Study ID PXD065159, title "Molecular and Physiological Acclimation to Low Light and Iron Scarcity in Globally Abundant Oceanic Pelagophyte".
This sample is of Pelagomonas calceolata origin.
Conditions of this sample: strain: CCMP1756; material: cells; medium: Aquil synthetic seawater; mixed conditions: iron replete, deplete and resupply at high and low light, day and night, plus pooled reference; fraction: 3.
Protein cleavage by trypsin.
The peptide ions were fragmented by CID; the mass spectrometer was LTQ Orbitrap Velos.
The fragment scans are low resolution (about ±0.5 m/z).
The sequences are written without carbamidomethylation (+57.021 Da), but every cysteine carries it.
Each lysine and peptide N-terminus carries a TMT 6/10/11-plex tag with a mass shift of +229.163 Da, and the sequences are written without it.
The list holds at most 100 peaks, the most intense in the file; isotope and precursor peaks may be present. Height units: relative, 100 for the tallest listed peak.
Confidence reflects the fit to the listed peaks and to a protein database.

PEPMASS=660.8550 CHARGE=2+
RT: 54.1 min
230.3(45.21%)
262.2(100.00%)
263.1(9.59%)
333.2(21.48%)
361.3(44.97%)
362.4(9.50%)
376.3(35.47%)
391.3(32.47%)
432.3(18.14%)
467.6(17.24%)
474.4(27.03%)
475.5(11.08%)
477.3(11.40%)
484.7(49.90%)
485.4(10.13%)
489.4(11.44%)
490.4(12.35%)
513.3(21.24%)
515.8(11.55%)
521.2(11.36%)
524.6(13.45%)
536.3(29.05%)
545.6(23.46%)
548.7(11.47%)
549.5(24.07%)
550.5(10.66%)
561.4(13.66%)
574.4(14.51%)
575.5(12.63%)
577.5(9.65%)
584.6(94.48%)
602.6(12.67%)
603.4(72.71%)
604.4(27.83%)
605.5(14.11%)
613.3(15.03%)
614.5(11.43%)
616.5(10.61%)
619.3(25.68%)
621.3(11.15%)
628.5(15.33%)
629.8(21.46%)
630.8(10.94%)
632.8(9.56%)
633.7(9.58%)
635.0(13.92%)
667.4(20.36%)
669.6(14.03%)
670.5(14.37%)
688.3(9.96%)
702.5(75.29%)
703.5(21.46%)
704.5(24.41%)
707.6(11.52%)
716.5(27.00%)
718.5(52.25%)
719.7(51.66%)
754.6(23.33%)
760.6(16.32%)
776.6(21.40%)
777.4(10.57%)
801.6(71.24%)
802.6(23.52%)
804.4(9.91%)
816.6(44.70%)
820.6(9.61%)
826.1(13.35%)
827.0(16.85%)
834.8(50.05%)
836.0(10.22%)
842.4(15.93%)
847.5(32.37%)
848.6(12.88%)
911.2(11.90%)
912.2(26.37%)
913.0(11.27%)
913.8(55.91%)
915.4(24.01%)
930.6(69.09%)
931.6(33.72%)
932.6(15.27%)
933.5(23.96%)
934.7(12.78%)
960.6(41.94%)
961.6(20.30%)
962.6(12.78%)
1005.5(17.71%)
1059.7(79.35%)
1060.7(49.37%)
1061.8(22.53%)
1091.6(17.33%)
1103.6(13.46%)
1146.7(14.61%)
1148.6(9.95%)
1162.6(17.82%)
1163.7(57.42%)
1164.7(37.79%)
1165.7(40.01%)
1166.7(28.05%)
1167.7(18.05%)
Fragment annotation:
y2	262.2
a1	333.2
b1	361.3
b1 isotope	362.4
y3	391.3
b2	474.4
b2 isotope	475.5
b3	603.4
b3 isotope	604.4
y5	619.3
b4	702.5
b4 isotope	703.5
y6	718.5
b5	801.6
b5 isotope	802.6
y7	847.5
y7 isotope	848.6
b6	930.6
b6 isotope	931.6
y8	960.6
y8 isotope	961.6
b7	1059.7
b7 isotope	1060.7
b8	1146.7
Leading candidate: MLEVVEESR
ID confidence: confident, 99%
Other possibilities: n/a
PTMs: only the fixed ones; Chemical formula: C53[13C]4H98N13[15N]O19S; Calculated mass: 1319.6958 Da; Error: -0.3 ppm; Bonds covered: 8 of 8; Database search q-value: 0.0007; Measured neutral mass: 1319.695 Da